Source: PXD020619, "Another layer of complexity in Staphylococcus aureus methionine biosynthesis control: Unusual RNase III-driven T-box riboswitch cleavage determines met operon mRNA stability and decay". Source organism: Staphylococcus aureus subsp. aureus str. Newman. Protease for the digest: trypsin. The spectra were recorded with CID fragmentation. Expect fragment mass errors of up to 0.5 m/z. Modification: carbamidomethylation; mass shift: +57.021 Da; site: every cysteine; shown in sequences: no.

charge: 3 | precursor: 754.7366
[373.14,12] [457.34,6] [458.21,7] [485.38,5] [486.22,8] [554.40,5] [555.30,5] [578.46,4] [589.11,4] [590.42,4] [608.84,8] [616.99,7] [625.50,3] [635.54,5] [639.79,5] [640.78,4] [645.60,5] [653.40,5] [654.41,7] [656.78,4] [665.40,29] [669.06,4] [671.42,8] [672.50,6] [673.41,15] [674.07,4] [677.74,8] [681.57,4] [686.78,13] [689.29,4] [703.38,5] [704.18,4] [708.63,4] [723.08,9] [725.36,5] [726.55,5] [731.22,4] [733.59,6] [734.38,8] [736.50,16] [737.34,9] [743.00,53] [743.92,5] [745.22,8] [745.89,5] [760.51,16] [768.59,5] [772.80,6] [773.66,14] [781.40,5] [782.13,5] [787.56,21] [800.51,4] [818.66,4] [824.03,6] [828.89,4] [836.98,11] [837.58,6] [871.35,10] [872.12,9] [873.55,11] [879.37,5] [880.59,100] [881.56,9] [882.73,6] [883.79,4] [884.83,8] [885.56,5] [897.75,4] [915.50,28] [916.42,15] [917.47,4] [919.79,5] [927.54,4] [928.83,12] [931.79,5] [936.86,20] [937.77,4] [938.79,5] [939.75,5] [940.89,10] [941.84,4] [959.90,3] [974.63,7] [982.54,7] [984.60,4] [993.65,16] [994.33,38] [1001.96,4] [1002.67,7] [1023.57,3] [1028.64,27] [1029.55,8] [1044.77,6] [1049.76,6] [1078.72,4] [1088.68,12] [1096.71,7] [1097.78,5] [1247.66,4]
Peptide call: QFNISVEDIKNTLGNTDIIK
Est. probability: 0.99
Cleavages seen: 12 of 19 | Protein match: Trigger factor (tig, A6QHK9) | Position in protein: 389-408 | Organism: Staphylococcus aureus | Precursor neutral mass: 2261.188 Da
Ion assignments:
880.59: y16^2
743.00: b13-H2O^2
994.33: y18^2
665.40: y12^2
915.50: b8-H2O
1028.64: b9-H2O
787.56: y14^2
760.51: y7
916.42: b8-H2O 13C
1088.68: y10
373.14: y3 or b3-NH3
873.55: y8
836.98: y15^2
723.08: y13^2
608.84: y11^2
486.22: b4-NH3
671.42: b6-H2O
974.63: y9
703.38: y6
689.29: b6
590.42: b5